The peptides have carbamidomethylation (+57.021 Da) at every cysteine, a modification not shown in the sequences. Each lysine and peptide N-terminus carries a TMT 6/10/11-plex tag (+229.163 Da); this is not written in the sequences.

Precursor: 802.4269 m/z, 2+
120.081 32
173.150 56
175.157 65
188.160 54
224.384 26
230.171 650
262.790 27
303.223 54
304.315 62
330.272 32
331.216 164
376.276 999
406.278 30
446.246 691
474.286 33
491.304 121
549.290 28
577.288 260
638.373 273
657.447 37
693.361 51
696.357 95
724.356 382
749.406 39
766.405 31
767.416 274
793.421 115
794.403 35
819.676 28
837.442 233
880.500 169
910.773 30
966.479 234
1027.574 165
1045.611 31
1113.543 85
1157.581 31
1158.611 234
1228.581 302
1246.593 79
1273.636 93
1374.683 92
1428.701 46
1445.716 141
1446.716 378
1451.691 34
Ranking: {"TDMFIEFDK": 0.99}
Molecular formula: C68[13C]8H116N12[15N]2O21S
Calculated mass: 1602.8369 Da
Share of listed intensity explained: 80%
Bonds covered: 8 of 8
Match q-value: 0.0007
Precursor neutral mass: 1602.839 Da
Stretches of unproven order: none
Matched peaks:
120.081 32 imm F
173.150 56 n/a
175.157 65 n/a
188.160 54 n/a
224.384 26 n/a
230.171 650 intact tag
262.790 27 n/a
303.223 54 a1
304.315 62 n/a
330.272 32 n/a
331.216 164 b1
376.276 999 y1
406.278 30 n/a
446.246 691 b2
474.286 33 n/a
491.304 121 y2
549.290 28 a3
577.288 260 b3
638.373 273 y3
657.447 37 n/a
693.361 51 n/a
696.357 95 a4
724.356 382 b4
749.406 39 y4-H2O
766.405 31 n/a
767.416 274 y4
793.421 115 precursor-H2O^2
794.403 35 n/a
819.676 28 n/a
837.442 233 b5
880.500 169 y5
910.773 30 n/a
966.479 234 b6
1027.574 165 y6
1045.611 31 n/a
1113.543 85 b7
1157.581 31 n/a
1158.611 234 y7
1228.581 302 b8
1246.593 79 n/a
1273.636 93 y8
1374.683 92 n/a
1428.701 46 n/a
1445.716 141 n/a
1446.716 378 n/a
1451.691 34 n/a

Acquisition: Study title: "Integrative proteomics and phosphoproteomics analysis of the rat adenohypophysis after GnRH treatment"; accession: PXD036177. The biological material was derived from Rattus norvegicus. Sample details: material: adenohypophysis; multiplexed conditions: negative control and GnRH (gonadorelin) treated. Peptides were generated by digestion with trypsin. Note that the data were acquired on Q Exactive HF with HCD fragmentation.